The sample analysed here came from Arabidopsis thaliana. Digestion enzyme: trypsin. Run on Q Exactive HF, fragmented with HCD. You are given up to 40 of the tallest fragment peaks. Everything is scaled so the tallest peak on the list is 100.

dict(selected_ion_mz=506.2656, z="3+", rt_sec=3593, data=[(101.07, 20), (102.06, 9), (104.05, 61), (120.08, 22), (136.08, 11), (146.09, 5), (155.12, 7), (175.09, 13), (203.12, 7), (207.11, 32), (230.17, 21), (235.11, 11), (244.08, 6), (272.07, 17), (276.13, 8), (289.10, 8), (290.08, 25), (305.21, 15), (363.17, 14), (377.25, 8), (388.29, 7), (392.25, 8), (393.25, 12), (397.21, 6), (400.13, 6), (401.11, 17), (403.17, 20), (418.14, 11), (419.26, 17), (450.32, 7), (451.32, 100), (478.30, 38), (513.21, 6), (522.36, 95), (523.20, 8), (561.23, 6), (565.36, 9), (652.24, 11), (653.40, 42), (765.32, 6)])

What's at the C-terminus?
Lysine, symbol K.

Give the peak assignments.
immonium Q 101.07
immonium E 102.06
immonium M 104.05
immonium F 120.08
a2 207.11
b2 235.11
internal-C[+57.0215]E-H2O 272.07
internal-FQ 276.13
internal-QC[+57.0215] 289.10
internal-C[+57.0215]E 290.08
cleaved tag 305.21
b3 363.17
internal-QC[+57.0215]E-H2O 400.13
internal-C[+57.0215]EL 403.17
internal-QC[+57.0215]E 418.14
y1 451.32
y2 522.36
b4 523.20
b5 652.24
y3 653.40
b6 765.32

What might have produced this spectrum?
{"SFQC[+57.0215]ELVMAK[+304.2071]": "confident"}

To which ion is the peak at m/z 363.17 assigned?
The annotation at m/z 363.17 is b3, which stands for the first 3 residues (SFQ), charge 1+.